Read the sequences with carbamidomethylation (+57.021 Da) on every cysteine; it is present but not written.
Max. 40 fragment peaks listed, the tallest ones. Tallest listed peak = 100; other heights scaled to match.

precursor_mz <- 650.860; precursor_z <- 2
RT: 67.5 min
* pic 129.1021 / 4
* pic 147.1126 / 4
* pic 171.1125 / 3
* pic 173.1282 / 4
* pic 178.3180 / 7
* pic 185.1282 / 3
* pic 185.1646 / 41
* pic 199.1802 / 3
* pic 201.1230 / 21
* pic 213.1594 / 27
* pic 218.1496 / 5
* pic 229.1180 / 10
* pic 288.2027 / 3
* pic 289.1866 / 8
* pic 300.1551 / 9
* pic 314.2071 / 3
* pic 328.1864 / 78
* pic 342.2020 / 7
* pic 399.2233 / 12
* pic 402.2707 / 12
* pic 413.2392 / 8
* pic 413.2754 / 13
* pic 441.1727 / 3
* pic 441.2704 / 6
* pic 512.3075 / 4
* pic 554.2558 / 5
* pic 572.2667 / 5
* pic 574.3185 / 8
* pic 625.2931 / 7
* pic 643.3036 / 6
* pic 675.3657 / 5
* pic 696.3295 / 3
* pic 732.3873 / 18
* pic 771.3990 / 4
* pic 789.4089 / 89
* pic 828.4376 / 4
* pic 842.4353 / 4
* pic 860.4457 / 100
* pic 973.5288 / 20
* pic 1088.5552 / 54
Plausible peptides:
  VLDIAGGTGDLAAK (prob. 0.99)
PTMs: none
Elemental formula: C56H97N15O20
Explained intensity: 89%
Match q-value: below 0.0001
Neutral mass: 1299.705 Da
Residues whose order the peaks leave open: V1-L2, G9-D10
Peak assignments:
* 129.10 = y1-H2O
* 147.11 = y1
* 185.13 = internal IA
* 185.16 = a2
* 201.12 = y2-NH3
* 213.16 = b2
* 218.15 = y2
* 229.12 = internal LD
* 289.19 = y3
* 300.16 = internal DIA
* 328.19 = b3
* 342.20 = internal LDI
* 402.27 = y4
* 413.24 = internal LDIA
* 413.28 = a4
* 441.27 = b4
* 512.31 = b5
* 574.32 = y6
* 675.37 = y7
* 732.39 = y8
* 771.40 = y9-H2O
* 789.41 = y9
* 842.44 = y10-H2O
* 860.45 = y10
* 973.53 = y11
* 1088.56 = y12

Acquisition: Digestion: trypsin. Note that fragmentation was by HCD.